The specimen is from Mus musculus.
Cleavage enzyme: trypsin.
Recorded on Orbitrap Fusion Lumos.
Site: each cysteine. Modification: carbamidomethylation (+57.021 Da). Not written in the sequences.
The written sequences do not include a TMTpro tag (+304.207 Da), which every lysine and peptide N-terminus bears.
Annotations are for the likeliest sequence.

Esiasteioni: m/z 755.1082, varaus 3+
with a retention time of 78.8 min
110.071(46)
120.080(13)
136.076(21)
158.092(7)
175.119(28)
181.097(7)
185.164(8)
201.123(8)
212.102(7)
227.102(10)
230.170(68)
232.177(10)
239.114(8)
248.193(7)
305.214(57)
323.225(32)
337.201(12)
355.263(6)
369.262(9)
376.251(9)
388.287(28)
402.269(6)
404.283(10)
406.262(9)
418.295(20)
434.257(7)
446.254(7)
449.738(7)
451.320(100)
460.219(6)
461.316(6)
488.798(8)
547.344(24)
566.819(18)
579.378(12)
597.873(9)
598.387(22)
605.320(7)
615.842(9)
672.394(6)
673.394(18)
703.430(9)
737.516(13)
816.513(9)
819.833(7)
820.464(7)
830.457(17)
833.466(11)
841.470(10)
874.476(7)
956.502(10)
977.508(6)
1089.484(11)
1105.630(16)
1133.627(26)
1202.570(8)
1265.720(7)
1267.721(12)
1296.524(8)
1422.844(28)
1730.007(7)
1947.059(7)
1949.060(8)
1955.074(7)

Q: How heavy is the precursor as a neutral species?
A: 2262.303 Da, the result of (m/z minus 1.00728) times 3.

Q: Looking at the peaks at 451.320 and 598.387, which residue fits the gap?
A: The two peaks differ by 147.067; this matches phenylalanine (F), residue mass 147.068.

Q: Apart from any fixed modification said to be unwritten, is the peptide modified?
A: No modification to report.

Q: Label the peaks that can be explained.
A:
  451.32 y1
  598.39 y2
  841.47 y4
  956.50 y5
  737.52 b1
  369.26 b1^2
  547.34 b4^2
  597.87 b5^2
  1422.84 b7
  833.47 b9^2
  120.08 imm. F
  305.21 intact tag

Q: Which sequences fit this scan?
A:
#1 KLNETLDENFK - 0.99

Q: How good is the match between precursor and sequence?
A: The theoretical value, m/z 755.1087, yields a relative error of -0.6 ppm.